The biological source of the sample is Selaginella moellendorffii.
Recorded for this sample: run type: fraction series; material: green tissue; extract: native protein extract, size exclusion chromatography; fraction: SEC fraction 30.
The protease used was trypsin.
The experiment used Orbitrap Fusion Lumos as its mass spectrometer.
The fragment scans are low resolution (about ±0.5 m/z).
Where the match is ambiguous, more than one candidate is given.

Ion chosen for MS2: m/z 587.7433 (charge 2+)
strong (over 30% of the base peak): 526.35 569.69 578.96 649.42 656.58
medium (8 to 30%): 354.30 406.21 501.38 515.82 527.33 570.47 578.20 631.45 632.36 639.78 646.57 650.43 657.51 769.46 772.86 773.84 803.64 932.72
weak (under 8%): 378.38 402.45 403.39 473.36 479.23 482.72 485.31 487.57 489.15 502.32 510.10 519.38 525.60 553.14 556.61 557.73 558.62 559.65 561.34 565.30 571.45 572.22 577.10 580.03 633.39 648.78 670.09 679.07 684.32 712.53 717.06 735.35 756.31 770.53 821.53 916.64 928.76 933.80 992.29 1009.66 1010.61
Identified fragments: 354.30 y3 +STF | 526.35 y5 +N[Deamidated]G | 769.46 y7 +GW | 406.21 b4 | 649.42 b6 +GW | 821.53 b8 +N[Deamidated]G | 1009.66 b10 +ST | 631.45 b6-H2O | 632.36 b6-NH3 | 378.38 a4 | 578.96 precursor-H2O^2 | 527.33 y5 isotope | 633.39 b6-NH3 isotope | 650.43 b6 isotope | 770.53 y7 isotope
Putative peptide: GSNFGWN[Deamidated]GSTF
P(correct): 95%
Next best: nothing close
Explained intensity: 50%
From protein: L-dopachrome isomerase (SELMODRAFT_144009, D8R6J7)
Residues: 105-115